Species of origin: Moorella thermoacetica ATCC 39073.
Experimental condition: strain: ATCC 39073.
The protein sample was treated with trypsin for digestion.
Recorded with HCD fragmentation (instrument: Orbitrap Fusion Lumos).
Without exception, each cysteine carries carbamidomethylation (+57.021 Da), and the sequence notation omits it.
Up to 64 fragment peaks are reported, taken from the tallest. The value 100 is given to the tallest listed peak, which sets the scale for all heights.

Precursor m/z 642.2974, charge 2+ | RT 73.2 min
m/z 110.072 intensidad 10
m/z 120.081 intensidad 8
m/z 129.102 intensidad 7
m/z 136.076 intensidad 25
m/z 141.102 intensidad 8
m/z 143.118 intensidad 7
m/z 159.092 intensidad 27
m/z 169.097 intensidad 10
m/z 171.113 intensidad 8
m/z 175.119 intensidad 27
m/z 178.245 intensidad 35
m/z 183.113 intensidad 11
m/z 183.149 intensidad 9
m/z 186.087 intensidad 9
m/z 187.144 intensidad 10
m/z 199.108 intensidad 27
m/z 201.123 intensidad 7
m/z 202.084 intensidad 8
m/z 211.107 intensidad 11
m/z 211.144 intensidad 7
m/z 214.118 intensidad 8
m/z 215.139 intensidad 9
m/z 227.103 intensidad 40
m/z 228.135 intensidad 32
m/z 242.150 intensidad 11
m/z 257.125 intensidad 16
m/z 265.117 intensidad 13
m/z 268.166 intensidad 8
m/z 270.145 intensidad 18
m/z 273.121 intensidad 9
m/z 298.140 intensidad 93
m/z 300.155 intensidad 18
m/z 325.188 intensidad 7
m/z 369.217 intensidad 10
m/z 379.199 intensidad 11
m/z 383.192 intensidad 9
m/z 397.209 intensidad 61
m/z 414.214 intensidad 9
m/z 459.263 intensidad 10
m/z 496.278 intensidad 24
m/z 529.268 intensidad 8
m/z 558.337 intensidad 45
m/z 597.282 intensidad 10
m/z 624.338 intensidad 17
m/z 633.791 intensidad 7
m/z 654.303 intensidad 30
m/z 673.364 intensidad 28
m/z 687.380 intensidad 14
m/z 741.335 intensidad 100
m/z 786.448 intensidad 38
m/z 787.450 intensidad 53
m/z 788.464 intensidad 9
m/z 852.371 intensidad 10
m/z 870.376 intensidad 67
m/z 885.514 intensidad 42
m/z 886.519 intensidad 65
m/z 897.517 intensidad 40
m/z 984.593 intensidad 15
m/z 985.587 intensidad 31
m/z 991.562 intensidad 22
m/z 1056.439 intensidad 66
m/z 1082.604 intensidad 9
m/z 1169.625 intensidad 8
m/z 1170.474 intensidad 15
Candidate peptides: {"INWESGGFMSR": "99%"}
Elemental formula: C56H82N16O17S
Monoisotopic mass: 1282.5765 Da
Error: +3.0 ppm
Matched intensity: 24%
Backbone bonds with an ion: 6 of 10
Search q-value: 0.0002
From protein: Septum site-determining protein MinD (Moth_0542, Q2RL17)
Protein positions: 245-255
Species: Moorella thermoacetica
Stretches of unproven order: I1-N2, G7-S10
Assigned peaks:
imm F	120.08
imm W	159.09
y_1	175.12
internal SGG	202.08
b_2-NH3	211.11
b_2	228.14
b_3	414.21
y_5	597.28
y_6	654.30
y_7	741.34
y_8-H2O	852.37
y_8	870.38